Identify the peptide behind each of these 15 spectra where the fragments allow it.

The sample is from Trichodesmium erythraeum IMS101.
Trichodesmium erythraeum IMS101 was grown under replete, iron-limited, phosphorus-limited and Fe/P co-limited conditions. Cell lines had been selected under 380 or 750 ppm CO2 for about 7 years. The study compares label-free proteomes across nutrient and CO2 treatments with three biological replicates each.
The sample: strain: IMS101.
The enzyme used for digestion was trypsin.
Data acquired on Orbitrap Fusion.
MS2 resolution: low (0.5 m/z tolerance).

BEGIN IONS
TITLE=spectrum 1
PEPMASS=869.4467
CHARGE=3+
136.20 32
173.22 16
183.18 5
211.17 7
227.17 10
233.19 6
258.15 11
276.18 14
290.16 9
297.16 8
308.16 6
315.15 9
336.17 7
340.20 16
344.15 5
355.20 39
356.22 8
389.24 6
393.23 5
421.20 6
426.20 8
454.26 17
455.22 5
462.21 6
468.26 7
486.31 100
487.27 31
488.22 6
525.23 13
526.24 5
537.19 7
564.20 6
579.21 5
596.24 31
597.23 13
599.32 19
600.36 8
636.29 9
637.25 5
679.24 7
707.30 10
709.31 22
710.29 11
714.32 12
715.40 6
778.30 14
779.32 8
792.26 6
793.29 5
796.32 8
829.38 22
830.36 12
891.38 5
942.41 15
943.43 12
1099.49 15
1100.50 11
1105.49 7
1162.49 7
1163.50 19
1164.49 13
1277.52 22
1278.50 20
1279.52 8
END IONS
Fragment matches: {"y_2": 276.18, "y_3": 389.24, "y_4": 486.31, "y_5": 599.32, "y_6": 714.32, "y_7": 829.38, "y_8": 942.41, "y_9": 1105.49, "y_10": 1162.49, "y_11": 1277.52, "b_8": 796.32, "y_2-H2O": 258.15, "y_4-H2O": 468.26, "b_2-H2O": 183.18, "b_5-H2O": 537.19, "b_6-H2O": 636.29, "b_7-H2O": 707.30, "b_8-H2O": 778.30, "b_9-H2O": 891.38, "a_2": 173.22, "imm. Y": 136.20, "y_4 isotope": 487.27, "y_5 isotope": 600.36, "y_6 isotope": 715.40, "b_8-H2O isotope": 779.32, "y_7 isotope": 830.36, "y_11 isotope": 1278.50}
Sequence: SLPEQVAAIYSGIN(+0.98)GYLDDIPLEK
P(correct): 85%

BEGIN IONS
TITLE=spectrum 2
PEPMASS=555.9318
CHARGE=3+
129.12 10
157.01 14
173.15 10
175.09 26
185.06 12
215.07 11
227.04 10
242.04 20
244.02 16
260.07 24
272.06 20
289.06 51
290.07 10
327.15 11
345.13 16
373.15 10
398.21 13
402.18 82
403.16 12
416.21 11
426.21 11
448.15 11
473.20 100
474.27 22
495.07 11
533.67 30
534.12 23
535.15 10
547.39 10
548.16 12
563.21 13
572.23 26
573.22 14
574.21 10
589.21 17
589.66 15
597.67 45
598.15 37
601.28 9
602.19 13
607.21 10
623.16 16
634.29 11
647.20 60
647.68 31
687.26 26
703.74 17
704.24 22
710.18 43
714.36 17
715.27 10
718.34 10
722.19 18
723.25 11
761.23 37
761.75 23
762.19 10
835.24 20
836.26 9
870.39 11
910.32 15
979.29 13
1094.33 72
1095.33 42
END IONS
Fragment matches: {"y_1": 175.09, "y_3": 289.06, "y_4": 402.18, "y_5": 473.20, "y_6": 572.23, "y_7": 687.26, "y_12++": 533.67, "y_13++": 598.15, "y_14++": 647.20, "y_15++": 704.24, "y_16++": 761.23, "b_3": 260.07, "b_4": 373.15, "b_8": 714.36, "b_11": 979.29, "b_12": 1094.33, "b_12++": 548.16, "y_1-H2O": 157.01, "y_2-NH3": 215.07, "y_3-NH3": 272.06, "b_3-H2O": 242.04, "a_4": 345.13, "y_4 isotope": 403.16, "y_5 isotope": 474.27, "b_8 isotope": 715.27, "b_12 isotope": 1095.33}
Sequence: GSDLVQGGAGDDVALGGR, carrying a sodium ion in place of a proton (+21.982 Da) at an undetermined site
P(correct): 90%

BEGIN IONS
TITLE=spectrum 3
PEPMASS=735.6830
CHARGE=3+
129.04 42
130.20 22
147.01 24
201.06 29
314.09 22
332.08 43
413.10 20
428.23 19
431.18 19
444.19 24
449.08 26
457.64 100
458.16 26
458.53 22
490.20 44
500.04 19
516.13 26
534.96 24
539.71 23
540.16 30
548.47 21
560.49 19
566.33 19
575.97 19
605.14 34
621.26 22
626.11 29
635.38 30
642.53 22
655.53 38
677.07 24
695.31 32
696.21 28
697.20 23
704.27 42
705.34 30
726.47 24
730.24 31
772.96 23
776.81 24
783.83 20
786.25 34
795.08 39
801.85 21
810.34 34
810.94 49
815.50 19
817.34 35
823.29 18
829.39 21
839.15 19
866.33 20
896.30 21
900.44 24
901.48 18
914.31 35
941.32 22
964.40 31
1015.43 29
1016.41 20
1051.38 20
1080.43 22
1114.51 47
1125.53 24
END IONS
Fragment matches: {"y_1": 147.01, "y_3": 332.08, "y_5": 490.20, "y_6": 605.14, "y_7": 704.27, "y_8": 817.34, "y_9": 964.40, "y_10++": 540.16, "y_16++": 866.33, "b_8": 914.31, "b_8++": 457.64, "y_1-H2O": 129.04, "y_3-H2O": 314.09, "b_8-H2O": 896.30, "b_11++ or y_17+++": 621.26}
Sequence: KDTETSN(+0.98)HLVDM(+15.99)IVDSAGQK
P(correct): 80%

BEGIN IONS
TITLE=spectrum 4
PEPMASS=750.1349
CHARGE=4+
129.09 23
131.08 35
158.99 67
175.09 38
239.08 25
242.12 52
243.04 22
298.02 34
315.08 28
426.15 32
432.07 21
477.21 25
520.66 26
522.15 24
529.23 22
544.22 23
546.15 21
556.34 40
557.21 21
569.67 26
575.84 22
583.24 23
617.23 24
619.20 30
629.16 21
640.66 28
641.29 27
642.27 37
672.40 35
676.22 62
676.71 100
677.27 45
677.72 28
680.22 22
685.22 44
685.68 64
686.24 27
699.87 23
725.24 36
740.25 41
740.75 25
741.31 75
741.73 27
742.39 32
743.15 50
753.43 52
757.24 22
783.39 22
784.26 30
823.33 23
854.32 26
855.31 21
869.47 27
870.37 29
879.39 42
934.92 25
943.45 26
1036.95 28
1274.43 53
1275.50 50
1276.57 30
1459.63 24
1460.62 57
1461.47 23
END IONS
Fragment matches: {"y_4": 477.21, "y_4++": 239.08, "y_6": 753.43, "y_7": 854.32, "y_11": 1274.43, "y_15++": 879.39, "y_16++": 943.45, "y_16+++": 629.16, "b_2": 242.12, "b_5": 556.34, "b_6": 685.22, "y_1-H2O": 129.09, "imm. W": 158.99, "y_11 isotope": 1275.50}
Sequence: IQENAEELWQLIQKPN(+0.98)AHTYIC(+57.02)GLK
P(correct): 70%
Alternative assignments: IQENAEELWQLIQ(+0.98)KPNAHTYIC(+57.02)GLK 5%
These differ only in where the modification sits.

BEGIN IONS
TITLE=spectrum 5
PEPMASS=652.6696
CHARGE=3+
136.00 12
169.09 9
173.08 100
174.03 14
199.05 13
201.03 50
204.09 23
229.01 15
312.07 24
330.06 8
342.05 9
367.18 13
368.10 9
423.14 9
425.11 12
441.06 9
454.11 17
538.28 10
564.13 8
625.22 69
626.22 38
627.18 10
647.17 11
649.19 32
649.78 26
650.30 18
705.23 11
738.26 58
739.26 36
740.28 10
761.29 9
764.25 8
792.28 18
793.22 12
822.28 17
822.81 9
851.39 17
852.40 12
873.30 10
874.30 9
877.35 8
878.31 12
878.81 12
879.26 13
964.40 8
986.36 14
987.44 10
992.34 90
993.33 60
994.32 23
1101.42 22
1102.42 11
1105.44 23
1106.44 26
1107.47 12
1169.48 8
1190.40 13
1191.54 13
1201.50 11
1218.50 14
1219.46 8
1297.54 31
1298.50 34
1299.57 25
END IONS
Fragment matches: {"y_2": 204.09, "y_3": 367.18, "y_4": 454.11, "y_6": 625.22, "y_7": 738.26, "y_8": 851.39, "y_9": 964.40, "y_10": 1101.42, "y_12": 1297.54, "y_12++": 649.19, "y_14++": 764.25, "y_15++": 822.28, "y_16++": 878.31, "b_2": 201.03, "b_9": 992.34, "b_10": 1105.44, "b_11": 1218.50, "b_16++": 877.35, "a_2": 173.08, "imm. Y": 136.00, "y_6 isotope": 626.22, "y_7 isotope": 739.26, "b_9 isotope": 993.33, "y_10 isotope": 1102.42, "b_11 isotope": 1219.46}
Sequence: SLLDTEPVDLLIGNSYGK plus a sodium ion in place of a proton (+21.982 Da), site not determined
P(correct): 90%

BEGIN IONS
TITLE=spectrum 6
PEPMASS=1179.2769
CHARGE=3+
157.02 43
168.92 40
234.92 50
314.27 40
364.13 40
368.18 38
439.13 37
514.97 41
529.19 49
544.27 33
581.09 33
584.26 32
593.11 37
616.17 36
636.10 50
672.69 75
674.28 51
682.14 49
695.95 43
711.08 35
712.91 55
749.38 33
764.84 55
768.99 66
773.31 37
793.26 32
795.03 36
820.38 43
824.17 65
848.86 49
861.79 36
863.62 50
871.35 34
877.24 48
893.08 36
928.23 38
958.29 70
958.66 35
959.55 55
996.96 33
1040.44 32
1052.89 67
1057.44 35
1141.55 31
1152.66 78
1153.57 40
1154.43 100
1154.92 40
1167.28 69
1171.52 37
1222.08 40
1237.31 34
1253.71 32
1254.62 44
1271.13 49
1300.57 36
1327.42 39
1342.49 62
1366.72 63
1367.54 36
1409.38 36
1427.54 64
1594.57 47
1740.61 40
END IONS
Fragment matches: {"y_5": 544.27, "y_8": 871.35, "y_11": 1152.66, "y_12": 1253.71, "y_13": 1366.72, "b_6": 682.14, "b_8": 958.29, "b_9": 1057.44, "b_9++": 529.19, "b_21++": 1141.55, "y_1-H2O": 157.02, "b_13-H2O or y_27++": 1427.54, "y_11 isotope": 1153.57, "y_13 isotope": 1367.54}
Sequence: THDVDNLYVVDSSFFPSSSAITPALTIIANALR selected as M+1
P(correct): 90%

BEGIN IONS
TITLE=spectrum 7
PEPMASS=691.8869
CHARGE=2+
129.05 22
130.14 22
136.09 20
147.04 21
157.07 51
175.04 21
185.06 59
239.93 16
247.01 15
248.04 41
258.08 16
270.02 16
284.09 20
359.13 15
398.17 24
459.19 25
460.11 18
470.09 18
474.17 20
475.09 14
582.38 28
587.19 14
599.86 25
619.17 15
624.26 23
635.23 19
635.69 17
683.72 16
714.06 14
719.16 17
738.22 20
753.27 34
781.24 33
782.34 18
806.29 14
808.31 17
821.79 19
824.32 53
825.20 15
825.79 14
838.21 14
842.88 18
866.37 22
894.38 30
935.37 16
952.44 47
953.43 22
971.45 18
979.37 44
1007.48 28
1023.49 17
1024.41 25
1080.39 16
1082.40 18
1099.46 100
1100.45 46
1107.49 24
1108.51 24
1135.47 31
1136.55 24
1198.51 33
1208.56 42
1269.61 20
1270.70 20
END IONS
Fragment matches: {"y_1": 147.04, "y_2": 248.04, "y_6": 753.27, "y_7": 824.32, "y_8": 952.44, "y_9": 1099.46, "y_10": 1198.51, "y_10++": 599.86, "y_11": 1269.61, "y_11++": 635.23, "b_2": 185.06, "b_3": 284.09, "b_7": 781.24, "b_8": 894.38, "b_9": 1007.48, "b_10": 1135.47, "y_1-H2O": 129.05, "y_3-NH3": 359.13, "y_7-H2O": 806.29, "y_8-NH3": 935.37, "y_9-NH3": 1082.40, "a_2": 157.07, "a_8": 866.37, "a_10": 1107.49, "b_7 isotope": 782.34, "y_7 isotope": 825.20, "y_8 isotope": 953.43, "y_9 isotope": 1100.45, "b_10 isotope": 1136.55}
Sequence: IAVFQAEILQTK with a sodium ion in place of a proton (+21.982 Da); the site is not settled
P(correct): 90%

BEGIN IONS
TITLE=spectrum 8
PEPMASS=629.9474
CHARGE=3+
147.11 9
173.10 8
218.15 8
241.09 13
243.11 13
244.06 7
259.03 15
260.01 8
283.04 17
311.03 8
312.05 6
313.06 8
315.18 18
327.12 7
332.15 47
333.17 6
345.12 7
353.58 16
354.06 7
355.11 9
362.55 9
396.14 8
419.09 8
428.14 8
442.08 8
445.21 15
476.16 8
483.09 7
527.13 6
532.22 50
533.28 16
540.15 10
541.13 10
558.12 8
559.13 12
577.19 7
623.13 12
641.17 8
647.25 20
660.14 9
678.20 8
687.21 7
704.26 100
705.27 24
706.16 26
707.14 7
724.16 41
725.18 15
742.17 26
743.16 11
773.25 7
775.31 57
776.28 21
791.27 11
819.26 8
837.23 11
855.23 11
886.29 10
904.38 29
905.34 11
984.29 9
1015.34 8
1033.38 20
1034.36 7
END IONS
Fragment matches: {"y_1": 147.11, "y_2": 218.15, "y_3": 332.15, "y_4": 445.21, "y_5": 532.22, "y_6": 647.25, "y_7": 704.26, "y_8": 775.31, "y_9": 904.38, "y_10": 1033.38, "b_2": 311.03, "b_4": 483.09, "b_5": 540.15, "b_6": 641.17, "b_7": 742.17, "b_8": 855.23, "b_9": 984.29, "y_7-NH3": 687.21, "y_10-H2O": 1015.34, "b_6-H2O": 623.13, "b_7-H2O": 724.16, "b_8-H2O": 837.23, "a_2": 283.04, "y_5 isotope": 533.28, "y_7 isotope": 705.27, "b_7 isotope": 743.16, "y_8 isotope": 776.28, "y_9 isotope": 905.34, "y_10 isotope": 1034.36}
Sequence: M(+15.99)YN(+0.98)GGTTLEEAGDSINAK
P(correct): 95%

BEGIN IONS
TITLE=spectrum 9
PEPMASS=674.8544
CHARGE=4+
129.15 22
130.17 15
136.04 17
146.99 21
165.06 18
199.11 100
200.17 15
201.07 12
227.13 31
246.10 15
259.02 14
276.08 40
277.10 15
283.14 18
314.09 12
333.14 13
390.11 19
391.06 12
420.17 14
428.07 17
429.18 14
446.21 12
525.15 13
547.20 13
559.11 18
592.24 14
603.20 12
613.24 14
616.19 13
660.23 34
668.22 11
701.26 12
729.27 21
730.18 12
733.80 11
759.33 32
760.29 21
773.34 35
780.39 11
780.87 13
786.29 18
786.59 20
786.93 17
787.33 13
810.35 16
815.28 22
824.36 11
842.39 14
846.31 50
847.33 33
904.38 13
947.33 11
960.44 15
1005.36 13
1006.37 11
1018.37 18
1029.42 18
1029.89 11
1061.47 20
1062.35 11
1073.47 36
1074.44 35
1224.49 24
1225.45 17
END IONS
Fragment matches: {"y_1": 146.99, "y_2": 246.10, "y_3": 333.14, "y_4": 420.17, "y_7": 810.35, "y_8": 947.33, "y_12++": 733.80, "y_13++": 815.28, "y_17++": 1029.42, "y_20+++": 786.59, "y_21+++": 824.36, "b_2": 227.13, "b_11++": 616.19, "y_1-H2O": 129.15, "b_18-H2O++": 1073.47, "a_2": 199.11, "imm. Y": 136.04}
Sequence: LIINGKEGEIYLQYN(+0.98)HNYLSSVK
P(correct): 65%
Alternative assignments: LIIN(+0.98)GKEGEIYLQYNHNYLSSVK 15%
These differ only in where the modification sits.

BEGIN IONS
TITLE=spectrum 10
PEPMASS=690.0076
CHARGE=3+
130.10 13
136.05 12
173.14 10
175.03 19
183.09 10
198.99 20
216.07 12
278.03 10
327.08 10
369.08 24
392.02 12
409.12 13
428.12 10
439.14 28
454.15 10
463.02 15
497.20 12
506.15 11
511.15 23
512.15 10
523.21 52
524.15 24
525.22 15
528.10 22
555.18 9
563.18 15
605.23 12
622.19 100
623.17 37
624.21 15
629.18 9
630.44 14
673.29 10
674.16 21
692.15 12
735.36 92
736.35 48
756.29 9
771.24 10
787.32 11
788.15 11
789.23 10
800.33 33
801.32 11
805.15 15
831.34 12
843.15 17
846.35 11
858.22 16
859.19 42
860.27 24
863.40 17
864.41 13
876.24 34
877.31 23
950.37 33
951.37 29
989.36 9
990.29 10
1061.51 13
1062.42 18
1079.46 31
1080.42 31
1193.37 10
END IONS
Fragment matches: {"y_1": 175.03, "y_3": 409.12, "y_4": 523.21, "y_5": 622.19, "y_6": 735.36, "y_7": 863.40, "y_8": 950.37, "y_9": 1079.46, "b_5": 528.10, "b_7": 805.15, "b_8": 876.24, "b_9": 989.36, "y_4-NH3": 506.15, "y_5-NH3": 605.23, "y_7-NH3": 846.35, "y_9-NH3": 1062.42, "b_5-NH3": 511.15, "b_6-H2O": 673.29, "b_6-NH3": 674.16, "b_7-H2O": 787.32, "b_8-H2O": 858.22, "a_2": 216.07, "imm. Y": 136.05, "b_5-NH3 isotope": 512.15, "y_4 isotope": 524.15, "y_5 isotope": 623.17, "y_6 isotope": 736.35, "b_8 isotope": 877.31}
Sequence: QN(+0.98)GINYNALESQIVNSFR
P(correct): 85%
Alternative assignments: QNGIN(+0.98)YNALESQIVNSFR 10%
These differ only in where the modification sits.

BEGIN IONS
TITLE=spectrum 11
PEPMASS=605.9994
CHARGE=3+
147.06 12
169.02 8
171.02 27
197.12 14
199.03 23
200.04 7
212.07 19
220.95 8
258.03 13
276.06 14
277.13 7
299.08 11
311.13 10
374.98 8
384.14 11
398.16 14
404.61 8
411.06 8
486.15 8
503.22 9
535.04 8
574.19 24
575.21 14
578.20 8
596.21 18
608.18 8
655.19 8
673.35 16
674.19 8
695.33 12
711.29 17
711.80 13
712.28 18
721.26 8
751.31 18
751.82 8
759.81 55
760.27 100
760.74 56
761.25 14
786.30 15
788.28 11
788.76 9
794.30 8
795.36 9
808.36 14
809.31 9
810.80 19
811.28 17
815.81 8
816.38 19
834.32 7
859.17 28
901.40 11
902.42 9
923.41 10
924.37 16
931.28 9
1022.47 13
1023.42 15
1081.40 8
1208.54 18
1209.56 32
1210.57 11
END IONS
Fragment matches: {"y_1": 147.06, "y_2": 276.06, "y_4": 503.22, "y_5": 574.19, "y_6": 673.35, "y_7": 786.30, "y_8": 923.41, "y_9": 1022.47, "y_11": 1208.54, "y_13++": 711.29, "y_14++": 760.27, "y_15++": 810.80, "y_16++": 859.17, "b_2": 197.12, "b_6": 608.18, "b_7": 695.33, "b_8": 794.30, "b_8++": 398.16, "b_14++": 721.26, "y_2-H2O": 258.03, "y_4-NH3": 486.15, "y_6-H2O": 655.19, "b_14-H2O++": 712.28, "a_2": 169.02, "y_6 isotope": 674.19}
Sequence: VPTPNVSVVDLVAQVEK with a sodium ion in place of a proton (+21.982 Da) (unlocalised)
P(correct): 90%

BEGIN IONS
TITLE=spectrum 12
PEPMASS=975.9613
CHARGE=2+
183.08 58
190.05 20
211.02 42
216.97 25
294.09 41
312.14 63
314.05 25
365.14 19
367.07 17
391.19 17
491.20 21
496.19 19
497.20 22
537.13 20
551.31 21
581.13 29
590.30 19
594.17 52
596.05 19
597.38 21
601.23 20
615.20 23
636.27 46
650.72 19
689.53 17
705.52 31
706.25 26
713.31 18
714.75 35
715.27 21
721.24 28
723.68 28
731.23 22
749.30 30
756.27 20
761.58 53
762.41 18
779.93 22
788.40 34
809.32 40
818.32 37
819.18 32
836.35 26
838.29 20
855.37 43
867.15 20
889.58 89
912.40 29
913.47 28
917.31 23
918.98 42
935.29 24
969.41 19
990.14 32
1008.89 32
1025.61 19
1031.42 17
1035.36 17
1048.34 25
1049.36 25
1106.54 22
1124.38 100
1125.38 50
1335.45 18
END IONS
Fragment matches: {"y_2": 190.05, "y_8": 855.37, "y_9": 912.40, "y_11": 1124.38, "b_2": 216.97, "b_3": 314.05, "b_7": 713.31, "b_15++": 788.40, "y_8-NH3": 838.29, "y_11-H2O": 1106.54, "y_13-NH3": 1335.45, "b_6-H2O": 581.13, "b_8-H2O": 809.32, "y_11 isotope": 1125.38}
Sequence: SEPLTANNPN(+0.98)GHTQLSVNG
P(correct): 70%
Alternative assignments: SEPLTANNPNGHTQLSVN(+0.98)G 10%
These differ only in where the modification sits.

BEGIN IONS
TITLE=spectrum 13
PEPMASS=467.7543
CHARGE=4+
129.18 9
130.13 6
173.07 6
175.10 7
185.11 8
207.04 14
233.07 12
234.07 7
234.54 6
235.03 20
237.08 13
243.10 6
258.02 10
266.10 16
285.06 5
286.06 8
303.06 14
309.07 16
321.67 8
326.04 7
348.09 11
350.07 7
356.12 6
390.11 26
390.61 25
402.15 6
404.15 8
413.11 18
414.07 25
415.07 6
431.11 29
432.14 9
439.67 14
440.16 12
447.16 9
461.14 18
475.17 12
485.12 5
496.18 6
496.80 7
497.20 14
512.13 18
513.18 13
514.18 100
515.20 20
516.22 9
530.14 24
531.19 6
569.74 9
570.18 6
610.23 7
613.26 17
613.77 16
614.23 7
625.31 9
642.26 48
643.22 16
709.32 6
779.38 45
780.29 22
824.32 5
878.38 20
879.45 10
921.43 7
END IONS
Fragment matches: {"y_1": 175.10, "y_4": 514.18, "y_5": 642.26, "y_5++": 321.67, "y_6": 779.38, "y_6++": 390.11, "y_7": 878.38, "y_7++": 440.16, "y_9++": 569.74, "y_10++": 613.26, "y_11+++": 447.16, "b_3": 431.11, "b_4": 530.14, "y_4-NH3": 497.20, "b_3-H2O": 413.11, "b_3-NH3": 414.07, "b_4-H2O": 512.13, "y_2 or b_2": 303.06, "b_5-H2O or y_5-NH3": 625.31, "b_3-NH3 isotope": 415.07, "b_3 isotope": 432.14, "y_4 isotope": 515.20, "b_4 isotope": 531.19, "y_6 isotope": 780.29, "y_7 isotope": 879.45}
Sequence: QC(+71.04)QVLSFIVHKPNQR
P(correct): 70%

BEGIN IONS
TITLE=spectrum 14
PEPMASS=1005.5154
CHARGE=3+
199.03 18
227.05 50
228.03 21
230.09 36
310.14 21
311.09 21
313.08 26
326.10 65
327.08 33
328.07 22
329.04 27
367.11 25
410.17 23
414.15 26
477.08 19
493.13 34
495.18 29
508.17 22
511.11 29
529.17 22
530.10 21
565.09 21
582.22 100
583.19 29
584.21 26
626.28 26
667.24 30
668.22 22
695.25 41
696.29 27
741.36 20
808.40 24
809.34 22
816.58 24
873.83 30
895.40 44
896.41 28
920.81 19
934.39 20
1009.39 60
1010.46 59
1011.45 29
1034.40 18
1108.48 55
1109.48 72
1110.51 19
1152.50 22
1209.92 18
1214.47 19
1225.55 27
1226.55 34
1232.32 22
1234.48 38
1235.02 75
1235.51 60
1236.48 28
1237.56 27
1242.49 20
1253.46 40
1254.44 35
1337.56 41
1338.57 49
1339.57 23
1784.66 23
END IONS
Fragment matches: none
Sequence: no confident match

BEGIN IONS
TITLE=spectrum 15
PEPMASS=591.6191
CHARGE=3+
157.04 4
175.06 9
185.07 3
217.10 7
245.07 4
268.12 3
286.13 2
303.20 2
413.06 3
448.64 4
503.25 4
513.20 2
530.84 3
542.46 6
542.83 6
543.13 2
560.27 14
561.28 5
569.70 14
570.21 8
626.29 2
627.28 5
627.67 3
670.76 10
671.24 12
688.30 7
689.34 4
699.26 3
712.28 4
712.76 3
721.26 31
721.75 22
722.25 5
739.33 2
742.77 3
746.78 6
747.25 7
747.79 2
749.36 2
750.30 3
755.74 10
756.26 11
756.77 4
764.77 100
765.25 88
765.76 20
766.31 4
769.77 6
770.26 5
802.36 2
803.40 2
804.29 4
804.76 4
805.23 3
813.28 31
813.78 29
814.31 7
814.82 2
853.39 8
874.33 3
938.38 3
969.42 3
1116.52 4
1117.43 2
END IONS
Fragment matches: {"y_1": 175.06, "y_2": 303.20, "y_4": 503.25, "y_5": 560.27, "y_6": 688.30, "y_8": 874.33, "y_9++": 513.20, "y_10++": 569.70, "y_12++": 670.76, "y_13++": 721.26, "y_14++": 764.77, "y_15++": 813.28, "b_2": 245.07, "y_1-H2O": 157.04, "y_2-NH3": 286.13, "y_14-H2O++": 755.74, "y_5 isotope": 561.28, "y_6 isotope": 689.34}
Sequence: FPSTSDLESVQGSIQR + a sodium ion in place of a proton (+21.982 Da) (site open)
P(correct): 90%